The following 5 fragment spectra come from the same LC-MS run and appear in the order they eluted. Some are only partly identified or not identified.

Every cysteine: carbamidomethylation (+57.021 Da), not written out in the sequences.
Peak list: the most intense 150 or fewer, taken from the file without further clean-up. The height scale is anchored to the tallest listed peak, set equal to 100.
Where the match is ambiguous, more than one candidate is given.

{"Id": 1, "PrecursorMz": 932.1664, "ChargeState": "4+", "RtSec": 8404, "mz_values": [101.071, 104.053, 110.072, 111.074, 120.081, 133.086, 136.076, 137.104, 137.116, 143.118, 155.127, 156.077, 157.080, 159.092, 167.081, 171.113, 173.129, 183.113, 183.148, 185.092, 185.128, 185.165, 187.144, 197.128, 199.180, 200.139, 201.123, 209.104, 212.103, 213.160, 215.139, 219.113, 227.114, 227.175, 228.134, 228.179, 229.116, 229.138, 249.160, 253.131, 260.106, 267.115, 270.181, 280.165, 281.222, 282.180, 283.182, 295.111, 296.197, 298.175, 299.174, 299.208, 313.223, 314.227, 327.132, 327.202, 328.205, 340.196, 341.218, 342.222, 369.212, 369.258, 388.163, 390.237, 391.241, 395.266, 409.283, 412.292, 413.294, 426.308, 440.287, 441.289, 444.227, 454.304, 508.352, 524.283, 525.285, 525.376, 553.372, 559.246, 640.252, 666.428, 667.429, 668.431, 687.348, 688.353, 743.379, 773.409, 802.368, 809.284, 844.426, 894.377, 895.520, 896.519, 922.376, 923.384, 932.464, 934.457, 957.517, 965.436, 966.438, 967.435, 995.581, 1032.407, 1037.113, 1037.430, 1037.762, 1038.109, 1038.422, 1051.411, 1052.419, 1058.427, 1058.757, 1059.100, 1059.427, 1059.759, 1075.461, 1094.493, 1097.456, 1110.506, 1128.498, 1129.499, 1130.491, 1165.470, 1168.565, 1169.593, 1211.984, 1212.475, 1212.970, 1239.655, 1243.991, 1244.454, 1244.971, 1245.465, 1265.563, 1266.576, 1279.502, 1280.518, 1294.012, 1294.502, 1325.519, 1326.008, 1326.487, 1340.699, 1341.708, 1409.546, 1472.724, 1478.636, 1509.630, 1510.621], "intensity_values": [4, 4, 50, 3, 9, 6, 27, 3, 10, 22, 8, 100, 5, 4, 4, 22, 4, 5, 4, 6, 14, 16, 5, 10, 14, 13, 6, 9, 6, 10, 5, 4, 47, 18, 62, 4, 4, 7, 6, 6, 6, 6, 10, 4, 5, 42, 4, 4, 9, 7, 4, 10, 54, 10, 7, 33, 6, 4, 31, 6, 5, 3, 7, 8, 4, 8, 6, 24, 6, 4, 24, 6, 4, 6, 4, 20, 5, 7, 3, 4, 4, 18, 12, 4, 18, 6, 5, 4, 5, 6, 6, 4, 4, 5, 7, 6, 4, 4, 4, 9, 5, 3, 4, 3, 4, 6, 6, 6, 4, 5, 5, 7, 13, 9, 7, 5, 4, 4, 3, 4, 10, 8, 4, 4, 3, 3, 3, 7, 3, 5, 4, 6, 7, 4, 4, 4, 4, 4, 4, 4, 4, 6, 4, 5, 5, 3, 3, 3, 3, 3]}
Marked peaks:
m/z 101.071: immonium Q
m/z 104.053: immonium M
m/z 110.072: immonium H
m/z 111.074: immonium H isotope
m/z 136.076: immonium Y
m/z 143.118: a2
m/z 156.077: y1
m/z 157.080: y1 isotope
m/z 167.081: PS-H2O internal
m/z 171.113: b2
m/z 173.129: SI-CO internal
m/z 183.113: SI-H2O internal
m/z 185.092: PS internal
m/z 185.128: IA internal
m/z 185.165: IV-CO internal
m/z 200.139: a3
m/z 201.123: SI internal
m/z 209.104: y2-H2O
m/z 212.103: PN internal
m/z 213.160: IV internal
m/z 227.114: y2
m/z 228.134: b3
m/z 229.138: b3 isotope
m/z 267.115: MY-CO internal
m/z 270.181: GIV internal
m/z 280.165: PSI-H2O internal
m/z 295.111: MY internal
m/z 298.175: PSI internal
m/z 313.223: a4
m/z 314.227: a4 isotope
m/z 327.132: YY internal
m/z 327.202: GGIV internal
m/z 328.205: GGIV internal isotope
m/z 340.196: y3
m/z 341.218: b4
m/z 342.222: b4 isotope
m/z 369.212: PSIA internal
m/z 388.163: SHY internal
m/z 412.292: a5
m/z 413.294: a5 isotope
m/z 440.287: b5
m/z 441.289: b5 isotope
m/z 524.283: y5
m/z 525.285: y5 isotope
m/z 525.376: a6
m/z 553.372: b6
m/z 687.348: y6
m/z 688.353: y6 isotope
m/z 802.368: y7
m/z 965.436: y8
m/z 966.438: y8 isotope
m/z 967.435: y8 2nd isotope
m/z 1058.427: y26^3
m/z 1058.757: y26^3 isotope
m/z 1059.100: y26^3 2nd isotope
m/z 1059.427: y26^3 3rd isotope
m/z 1128.498: y9
m/z 1129.499: y9 isotope
m/z 1265.563: y10
m/z 1266.576: y10 isotope
Match: LGGIVLPNDGQCHLENNMYTM(ox)SHYYDYPSIAH (55%) / LGGIVLPNDGQCHLENNM(ox)YTMSHYYDYPSIAH (35%)
The fragments leave the site open.

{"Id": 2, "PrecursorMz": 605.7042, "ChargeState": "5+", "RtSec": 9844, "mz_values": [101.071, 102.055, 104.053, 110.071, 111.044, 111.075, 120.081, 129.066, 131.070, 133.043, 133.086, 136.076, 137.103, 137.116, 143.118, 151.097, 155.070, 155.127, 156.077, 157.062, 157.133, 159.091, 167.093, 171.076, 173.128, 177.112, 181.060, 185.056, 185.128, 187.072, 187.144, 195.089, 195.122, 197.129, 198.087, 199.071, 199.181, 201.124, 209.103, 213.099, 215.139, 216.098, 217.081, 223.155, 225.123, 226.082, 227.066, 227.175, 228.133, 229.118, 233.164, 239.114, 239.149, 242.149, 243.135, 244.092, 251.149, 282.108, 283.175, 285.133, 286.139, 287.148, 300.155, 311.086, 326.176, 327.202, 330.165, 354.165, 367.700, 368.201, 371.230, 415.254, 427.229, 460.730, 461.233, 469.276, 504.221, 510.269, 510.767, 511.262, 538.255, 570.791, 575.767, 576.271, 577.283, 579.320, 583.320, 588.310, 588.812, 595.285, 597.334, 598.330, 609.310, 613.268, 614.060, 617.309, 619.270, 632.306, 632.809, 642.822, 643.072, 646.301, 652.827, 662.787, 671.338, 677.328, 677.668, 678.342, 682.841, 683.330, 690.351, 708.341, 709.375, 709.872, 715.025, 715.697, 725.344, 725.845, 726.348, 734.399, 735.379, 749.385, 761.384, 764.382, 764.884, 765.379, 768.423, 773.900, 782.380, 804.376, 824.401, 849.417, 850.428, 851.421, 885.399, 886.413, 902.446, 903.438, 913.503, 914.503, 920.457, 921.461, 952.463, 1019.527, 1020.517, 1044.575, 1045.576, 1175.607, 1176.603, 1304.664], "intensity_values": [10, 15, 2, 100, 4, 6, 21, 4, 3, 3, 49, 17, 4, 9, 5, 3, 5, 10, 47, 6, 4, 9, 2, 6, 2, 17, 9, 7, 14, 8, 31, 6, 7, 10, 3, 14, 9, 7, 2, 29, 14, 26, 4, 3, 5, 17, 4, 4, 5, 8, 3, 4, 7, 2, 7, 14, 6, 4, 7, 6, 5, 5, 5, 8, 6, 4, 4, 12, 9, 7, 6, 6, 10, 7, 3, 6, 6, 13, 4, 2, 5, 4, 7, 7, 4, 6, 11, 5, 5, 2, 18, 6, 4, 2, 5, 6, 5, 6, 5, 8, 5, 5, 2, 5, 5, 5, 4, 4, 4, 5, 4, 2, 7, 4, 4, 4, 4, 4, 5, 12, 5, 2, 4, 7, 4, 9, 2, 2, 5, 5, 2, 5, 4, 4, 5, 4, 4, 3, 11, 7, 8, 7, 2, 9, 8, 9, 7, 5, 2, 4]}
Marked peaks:
m/z 101.071: immonium Q
m/z 102.055: immonium E
m/z 110.071: immonium H
m/z 111.075: immonium H isotope
m/z 120.081: immonium F
m/z 156.077: y1
m/z 157.133: LA-CO internal
m/z 185.128: LA internal
m/z 187.072: DA internal
m/z 187.144: TL-CO internal
m/z 195.089: y2-H2O
m/z 197.129: TL-H2O internal
m/z 201.124: LD-CO internal
m/z 213.099: y2
m/z 215.139: TL internal
m/z 216.098: a2
m/z 223.155: HL-CO internal
m/z 225.123: IE-H2O internal
m/z 226.082: b2-H2O
m/z 227.066: b2-NH3
m/z 229.118: LD internal
m/z 239.114: TH internal
m/z 242.149: QI internal
m/z 243.135: IE internal
m/z 244.092: b2
m/z 251.149: HL internal
m/z 285.133: FH internal
m/z 286.139: EGV internal
m/z 300.155: LDA internal
m/z 327.202: GVVA internal
m/z 330.165: TLD internal
m/z 367.700: y7^2
m/z 368.201: y7^2 isotope
m/z 427.229: y4
m/z 460.730: y9^2
m/z 461.233: y9^2 isotope
m/z 510.269: y10^2
m/z 510.767: y10^2 isotope
m/z 579.320: y6-H2O
m/z 588.310: y12^2
m/z 588.812: y12^2 isotope
m/z 597.334: y6
m/z 652.827: y13^2
m/z 709.375: y14^2
m/z 709.872: y14^2 isotope
m/z 734.399: y7
m/z 804.376: b14^2
m/z 849.417: y8
m/z 850.428: y8 isotope
m/z 902.446: y9-H2O
m/z 920.457: y9
m/z 921.461: y9 isotope
m/z 1019.527: y10
m/z 1175.607: y12
m/z 1176.603: y12 isotope
m/z 1304.664: y13
Match: NETLDATHLAEFHQIEGVVADHGLTLGH (90%)

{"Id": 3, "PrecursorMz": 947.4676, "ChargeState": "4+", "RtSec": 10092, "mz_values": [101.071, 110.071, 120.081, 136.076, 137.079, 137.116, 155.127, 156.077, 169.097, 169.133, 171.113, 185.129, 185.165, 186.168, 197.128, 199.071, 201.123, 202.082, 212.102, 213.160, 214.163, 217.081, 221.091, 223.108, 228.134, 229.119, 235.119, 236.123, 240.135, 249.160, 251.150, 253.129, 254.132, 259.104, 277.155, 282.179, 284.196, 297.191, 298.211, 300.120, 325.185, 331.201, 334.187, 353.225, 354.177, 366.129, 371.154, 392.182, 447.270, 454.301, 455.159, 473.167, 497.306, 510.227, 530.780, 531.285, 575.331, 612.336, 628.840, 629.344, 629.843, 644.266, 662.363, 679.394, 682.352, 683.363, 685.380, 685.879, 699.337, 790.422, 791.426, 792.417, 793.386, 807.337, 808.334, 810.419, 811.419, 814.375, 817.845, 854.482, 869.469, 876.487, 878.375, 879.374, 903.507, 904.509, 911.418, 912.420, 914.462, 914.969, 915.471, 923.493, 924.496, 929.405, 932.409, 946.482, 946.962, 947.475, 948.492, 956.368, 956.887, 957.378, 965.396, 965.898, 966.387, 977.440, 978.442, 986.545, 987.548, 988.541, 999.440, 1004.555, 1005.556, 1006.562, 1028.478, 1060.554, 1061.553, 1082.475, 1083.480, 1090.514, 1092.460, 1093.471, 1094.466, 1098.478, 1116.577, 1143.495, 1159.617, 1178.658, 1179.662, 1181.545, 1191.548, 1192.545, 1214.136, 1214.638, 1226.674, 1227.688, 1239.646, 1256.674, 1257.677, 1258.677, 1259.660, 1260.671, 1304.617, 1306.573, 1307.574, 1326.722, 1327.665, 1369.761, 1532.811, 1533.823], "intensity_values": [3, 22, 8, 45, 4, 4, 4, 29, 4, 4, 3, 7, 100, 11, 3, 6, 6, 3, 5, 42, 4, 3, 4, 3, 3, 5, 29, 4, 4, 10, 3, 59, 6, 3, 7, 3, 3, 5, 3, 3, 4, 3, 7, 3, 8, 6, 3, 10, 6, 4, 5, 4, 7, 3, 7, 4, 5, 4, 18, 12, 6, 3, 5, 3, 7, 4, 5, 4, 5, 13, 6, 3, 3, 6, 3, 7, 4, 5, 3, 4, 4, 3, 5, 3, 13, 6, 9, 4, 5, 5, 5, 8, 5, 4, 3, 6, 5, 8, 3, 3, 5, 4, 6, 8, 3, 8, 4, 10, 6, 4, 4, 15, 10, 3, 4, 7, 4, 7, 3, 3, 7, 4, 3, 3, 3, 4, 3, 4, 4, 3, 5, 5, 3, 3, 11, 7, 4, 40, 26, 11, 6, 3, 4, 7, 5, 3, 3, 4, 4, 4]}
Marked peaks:
m/z 101.071: immonium Q
m/z 110.071: immonium H
m/z 120.081: immonium F
m/z 136.076: immonium Y
m/z 137.079: immonium Y isotope
m/z 156.077: y1
m/z 169.133: PV-CO internal
m/z 171.113: AV internal
m/z 185.165: a2
m/z 186.168: a2 isotope
m/z 197.128: PV internal
m/z 201.123: DI-CO internal
m/z 202.082: NS internal
m/z 213.160: b2
m/z 214.163: b2 isotope
m/z 221.091: YG internal
m/z 229.119: DI internal
m/z 235.119: y2-H2O
m/z 236.123: y2-H2O isotope
m/z 249.160: IY-CO internal
m/z 251.150: HI internal
m/z 253.129: y2
m/z 254.132: y2 isotope
m/z 259.104: SGN internal
m/z 277.155: IY internal
m/z 334.187: PVH internal
m/z 354.177: y3
m/z 366.129: SYD internal
m/z 392.182: YDI internal
m/z 447.270: IPVH internal
m/z 530.780: y9^2
m/z 531.285: y9^2 isotope
m/z 575.331: PVHIQ internal
m/z 628.840: y11^2
m/z 629.344: y11^2 isotope
m/z 629.843: y11^2 2nd isotope
m/z 662.363: PVHIQS internal
m/z 682.352: y6
m/z 685.380: y12^2
m/z 685.879: y12^2 isotope
m/z 793.386: y7-NH3
m/z 810.419: y7
m/z 811.419: y7 isotope
m/z 923.493: y8
m/z 924.496: y8 isotope
m/z 1060.554: y9
m/z 1061.553: y9 isotope
m/z 1159.617: y10
m/z 1239.646: y11-NH3
m/z 1256.674: y11
m/z 1257.677: y11 isotope
m/z 1258.677: y11 2nd isotope
m/z 1304.617: b13
m/z 1369.761: y12
m/z 1532.811: y13
m/z 1533.823: y13 isotope
Match: VIYGSSAGFHAVDVDSGNSYDIYIPVHIQSQITPH (90%)

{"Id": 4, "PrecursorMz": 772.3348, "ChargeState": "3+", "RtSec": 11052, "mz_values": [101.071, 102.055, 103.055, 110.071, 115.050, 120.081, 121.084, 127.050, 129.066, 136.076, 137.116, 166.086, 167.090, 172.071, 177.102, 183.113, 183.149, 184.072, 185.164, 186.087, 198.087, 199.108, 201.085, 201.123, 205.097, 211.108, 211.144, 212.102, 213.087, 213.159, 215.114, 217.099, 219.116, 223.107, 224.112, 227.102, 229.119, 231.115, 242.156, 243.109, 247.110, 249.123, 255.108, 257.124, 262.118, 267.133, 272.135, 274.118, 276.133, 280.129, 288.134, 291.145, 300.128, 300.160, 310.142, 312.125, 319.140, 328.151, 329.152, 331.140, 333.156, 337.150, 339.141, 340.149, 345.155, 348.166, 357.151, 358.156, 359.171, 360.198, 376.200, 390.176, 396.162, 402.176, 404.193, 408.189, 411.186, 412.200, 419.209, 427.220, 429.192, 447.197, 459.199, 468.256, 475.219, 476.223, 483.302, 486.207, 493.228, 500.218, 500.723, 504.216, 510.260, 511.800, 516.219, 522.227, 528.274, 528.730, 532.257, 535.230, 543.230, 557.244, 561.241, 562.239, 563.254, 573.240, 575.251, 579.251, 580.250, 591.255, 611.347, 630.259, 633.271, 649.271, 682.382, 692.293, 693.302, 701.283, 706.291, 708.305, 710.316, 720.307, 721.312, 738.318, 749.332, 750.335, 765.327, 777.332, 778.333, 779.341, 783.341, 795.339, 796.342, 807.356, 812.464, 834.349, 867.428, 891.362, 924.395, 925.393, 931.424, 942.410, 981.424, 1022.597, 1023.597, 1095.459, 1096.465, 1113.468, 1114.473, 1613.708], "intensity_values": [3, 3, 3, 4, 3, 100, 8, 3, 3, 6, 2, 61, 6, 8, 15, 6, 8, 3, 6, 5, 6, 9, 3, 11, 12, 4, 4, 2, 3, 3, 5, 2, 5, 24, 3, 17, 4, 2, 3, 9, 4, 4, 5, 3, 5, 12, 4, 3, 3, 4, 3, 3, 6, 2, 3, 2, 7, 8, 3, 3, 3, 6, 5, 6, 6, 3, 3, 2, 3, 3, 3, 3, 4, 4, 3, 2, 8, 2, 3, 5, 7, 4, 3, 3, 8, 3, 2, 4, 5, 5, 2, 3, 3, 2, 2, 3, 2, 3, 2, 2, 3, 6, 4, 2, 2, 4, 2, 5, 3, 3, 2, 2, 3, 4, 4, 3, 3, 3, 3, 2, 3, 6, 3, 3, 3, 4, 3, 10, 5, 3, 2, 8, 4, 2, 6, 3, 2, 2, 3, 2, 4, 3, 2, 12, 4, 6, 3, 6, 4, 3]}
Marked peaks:
m/z 101.071: GA-CO internal
m/z 115.050: GG internal
m/z 120.081: immonium F
m/z 121.084: immonium F isotope
m/z 129.066: GA internal
m/z 136.076: immonium Y
m/z 166.086: y1
m/z 167.090: y1 isotope
m/z 172.071: GGG internal
m/z 177.102: a2
m/z 186.087: GAG internal
m/z 205.097: b2
m/z 223.107: y2
m/z 224.112: y2 isotope
m/z 243.109: GAGG internal
m/z 257.124: GAGA internal
m/z 262.118: y3-H2O
m/z 276.133: b3
m/z 280.129: y3
m/z 319.140: y4-H2O
m/z 333.156: b4
m/z 337.150: y4
m/z 376.200: a5
m/z 404.193: b5
m/z 408.189: y5
m/z 522.227: y7
m/z 557.244: b8-H2O
m/z 575.251: b8
m/z 579.251: y8
m/z 580.250: y8 isotope
m/z 720.307: b9-H2O
m/z 721.312: b9-H2O isotope
m/z 738.318: b9
m/z 777.332: b10-H2O
m/z 778.333: b10-H2O isotope
m/z 779.341: b10-H2O 2nd isotope
m/z 783.341: y10
m/z 795.339: b10
m/z 796.342: b10 isotope
m/z 924.395: b11-H2O
m/z 925.393: b11-H2O isotope
m/z 942.410: b11
m/z 981.424: b12-H2O
m/z 1095.459: b14-H2O
m/z 1096.465: b14-H2O isotope
m/z 1113.468: b14
m/z 1114.473: b14 isotope
Match: FGAGAGGGYGFGGGAGSGFGFGGGAGGGF (99%)

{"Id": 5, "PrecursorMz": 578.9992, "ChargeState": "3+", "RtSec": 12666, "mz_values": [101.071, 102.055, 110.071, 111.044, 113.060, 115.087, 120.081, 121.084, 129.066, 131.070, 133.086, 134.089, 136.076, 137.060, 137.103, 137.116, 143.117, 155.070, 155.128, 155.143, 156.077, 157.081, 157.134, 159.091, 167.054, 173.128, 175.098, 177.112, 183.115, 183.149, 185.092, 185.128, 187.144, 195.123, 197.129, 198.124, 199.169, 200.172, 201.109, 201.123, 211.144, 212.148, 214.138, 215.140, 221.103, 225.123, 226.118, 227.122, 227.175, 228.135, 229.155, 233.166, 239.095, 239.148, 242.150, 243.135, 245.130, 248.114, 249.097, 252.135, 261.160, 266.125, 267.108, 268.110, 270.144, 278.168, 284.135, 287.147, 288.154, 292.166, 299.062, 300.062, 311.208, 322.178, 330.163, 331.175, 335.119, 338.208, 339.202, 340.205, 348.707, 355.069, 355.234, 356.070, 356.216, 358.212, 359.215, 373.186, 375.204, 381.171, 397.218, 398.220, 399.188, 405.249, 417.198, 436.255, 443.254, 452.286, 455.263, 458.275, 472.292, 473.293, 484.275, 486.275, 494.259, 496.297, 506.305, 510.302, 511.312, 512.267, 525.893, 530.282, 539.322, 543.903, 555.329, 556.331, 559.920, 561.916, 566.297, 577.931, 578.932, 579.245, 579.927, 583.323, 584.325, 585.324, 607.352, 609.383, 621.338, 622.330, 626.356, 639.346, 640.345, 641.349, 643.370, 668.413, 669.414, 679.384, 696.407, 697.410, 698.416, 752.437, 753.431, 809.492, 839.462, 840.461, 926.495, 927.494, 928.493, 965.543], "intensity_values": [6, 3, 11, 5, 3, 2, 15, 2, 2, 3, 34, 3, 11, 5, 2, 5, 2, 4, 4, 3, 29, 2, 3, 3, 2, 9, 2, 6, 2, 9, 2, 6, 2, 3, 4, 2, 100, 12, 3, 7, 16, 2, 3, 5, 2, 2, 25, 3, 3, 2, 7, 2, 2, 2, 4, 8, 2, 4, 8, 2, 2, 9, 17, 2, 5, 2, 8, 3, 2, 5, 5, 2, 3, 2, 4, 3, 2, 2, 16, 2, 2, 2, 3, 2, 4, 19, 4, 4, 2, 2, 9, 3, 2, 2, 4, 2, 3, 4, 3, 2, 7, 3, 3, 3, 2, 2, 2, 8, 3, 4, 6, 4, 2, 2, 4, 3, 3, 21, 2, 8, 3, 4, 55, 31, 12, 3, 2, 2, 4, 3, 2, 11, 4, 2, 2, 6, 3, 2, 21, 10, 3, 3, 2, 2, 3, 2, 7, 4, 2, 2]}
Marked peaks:
m/z 101.071: immonium Q
m/z 102.055: immonium E
m/z 110.071: immonium H
m/z 120.081: immonium F
m/z 121.084: immonium F isotope
m/z 156.077: y1
m/z 157.081: y1 isotope
m/z 183.149: a2
m/z 211.144: b2
m/z 212.148: b2 isotope
m/z 266.125: y2-H2O
m/z 267.108: y2-NH3
m/z 268.110: y2-NH3 isotope
m/z 270.144: LSS-H2O internal
m/z 284.135: y2
m/z 288.154: LSS internal
m/z 330.163: SIE internal
m/z 338.208: IEL-H2O internal
m/z 339.202: PQI internal
m/z 340.205: PQI internal isotope
m/z 355.234: QIL internal
m/z 356.216: IEL internal
m/z 358.212: b3
m/z 359.215: b3 isotope
m/z 373.186: FPQ internal
m/z 397.218: y3
m/z 398.220: y3 isotope
m/z 417.198: SSIE internal
m/z 452.286: PQIL internal
m/z 455.263: b4
m/z 484.275: ELLQ internal
m/z 510.302: y4
m/z 539.322: PQILS internal
m/z 555.329: a5
m/z 556.331: a5 isotope
m/z 566.297: b5-NH3
m/z 583.323: b5
m/z 584.325: b5 isotope
m/z 585.324: b5 2nd isotope
m/z 621.338: y5-H2O
m/z 639.346: y5
m/z 640.345: y5 isotope
m/z 641.349: y5 2nd isotope
m/z 668.413: a6
m/z 669.414: a6 isotope
m/z 679.384: b6-NH3
m/z 696.407: b6
m/z 697.410: b6 isotope
m/z 698.416: b6 2nd isotope
m/z 809.492: b7
m/z 839.462: y7
m/z 840.461: y7 isotope
m/z 926.495: y8
m/z 927.494: y8 isotope
m/z 928.493: y8 2nd isotope
m/z 965.543: b9-H2O
Match: PLFPQILSSIELLQH (99%)

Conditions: The material is from Homo sapiens. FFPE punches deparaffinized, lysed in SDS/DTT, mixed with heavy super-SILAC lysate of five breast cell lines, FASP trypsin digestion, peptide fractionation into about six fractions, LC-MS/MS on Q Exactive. The fragmentation method was HCD.